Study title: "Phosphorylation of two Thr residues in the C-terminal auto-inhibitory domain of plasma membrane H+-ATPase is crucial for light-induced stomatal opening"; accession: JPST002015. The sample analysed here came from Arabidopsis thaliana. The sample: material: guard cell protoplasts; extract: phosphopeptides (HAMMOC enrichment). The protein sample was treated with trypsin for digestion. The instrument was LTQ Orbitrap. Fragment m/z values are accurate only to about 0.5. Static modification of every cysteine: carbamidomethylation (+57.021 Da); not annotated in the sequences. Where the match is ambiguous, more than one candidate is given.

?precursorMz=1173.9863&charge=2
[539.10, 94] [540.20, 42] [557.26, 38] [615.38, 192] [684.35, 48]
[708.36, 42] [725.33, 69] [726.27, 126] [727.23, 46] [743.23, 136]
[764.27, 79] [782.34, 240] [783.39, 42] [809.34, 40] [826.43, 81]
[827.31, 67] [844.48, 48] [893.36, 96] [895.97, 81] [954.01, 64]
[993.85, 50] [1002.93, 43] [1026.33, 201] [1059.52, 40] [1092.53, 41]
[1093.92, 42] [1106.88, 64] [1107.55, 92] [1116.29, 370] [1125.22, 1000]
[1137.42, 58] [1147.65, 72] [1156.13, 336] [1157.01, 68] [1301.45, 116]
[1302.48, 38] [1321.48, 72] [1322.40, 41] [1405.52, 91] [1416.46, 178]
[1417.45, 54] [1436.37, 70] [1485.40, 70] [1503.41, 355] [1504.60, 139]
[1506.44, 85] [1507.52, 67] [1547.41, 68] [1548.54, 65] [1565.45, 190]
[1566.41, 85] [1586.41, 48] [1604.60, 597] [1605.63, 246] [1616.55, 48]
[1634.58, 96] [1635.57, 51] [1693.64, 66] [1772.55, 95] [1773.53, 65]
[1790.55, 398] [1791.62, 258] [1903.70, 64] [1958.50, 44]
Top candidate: DNLTLWTSDM(ox)QDES(ph)PEEIK - 99%
PTMs: oxidation on M10 and phosphorylation on S14; Elemental formula: C95H148N23O42PS; Theoretical neutral mass: 2345.9611 Da; Precursor error: -1.3 ppm; Intensity explained: 86%; Cleavages seen: 14 of 18; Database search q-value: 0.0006; Order taken from the database: M10-Q11, P15-E16, E17-K19
Assigned peaks:
[539.10, 94][b5-H2O+] [540.20, 42][unassigned] [557.26, 38][b5+] [615.38, 192][y5+] [684.35, 48][y6-H3PO4+]
[708.36, 42][unassigned] [725.33, 69][b6-H2O+] [726.27, 126][b6-NH3+] [727.23, 46][b6-NH3+ iso1] [743.23, 136][b6+]
[764.27, 79][y6-H2O+] [782.34, 240][y6+] [783.39, 42][y6+ iso1] [809.34, 40][unassigned] [826.43, 81][b7-H2O+]
[827.31, 67][unassigned] [844.48, 48][b7+] [893.36, 96][y7-H2O+] [895.97, 81][y14++] [954.01, 64][y16-H3PO4++]
[993.85, 50][y16-H2O++] [1002.93, 43][y16++] [1026.33, 201][y8+] [1059.52, 40][y17++] [1092.53, 41][unassigned]
[1093.92, 42][unassigned] [1106.88, 64][unassigned] [1107.55, 92][y18-H2O++] [1116.29, 370][y18++] [1125.22, 1000][precursor-H3PO4++]
[1137.42, 58][y9-NH3+] [1147.65, 72][unassigned] [1156.13, 336][unassigned] [1157.01, 68][unassigned] [1301.45, 116][y10+]
[1302.48, 38][y10+ iso1] [1321.48, 72][b11+] [1322.40, 41][b11+ iso1] [1405.52, 91][y12-H3PO4+] [1416.46, 178][y11+]
[1417.45, 54][y11+ iso1] [1436.37, 70][b12+] [1485.40, 70][y12-H2O+] [1503.41, 355][y12+] [1504.60, 139][y12+ iso1]
[1506.44, 85][y13-H3PO4+] [1507.52, 67][y13-H3PO4+ iso1] [1547.41, 68][unassigned] [1548.54, 65][unassigned] [1565.45, 190][b13+]
[1566.41, 85][b13+ iso1] [1586.41, 48][y13-H2O+] [1604.60, 597][y13+] [1605.63, 246][y13+ iso1] [1616.55, 48][unassigned]
[1634.58, 96][b14-H3PO4+] [1635.57, 51][b14-H3PO4+ iso1] [1693.64, 66][unassigned] [1772.55, 95][y14-H2O+] [1773.53, 65][unassigned]
[1790.55, 398][y14+] [1791.62, 258][y14+ iso1] [1903.70, 64][y15+] [1958.50, 44][b16+]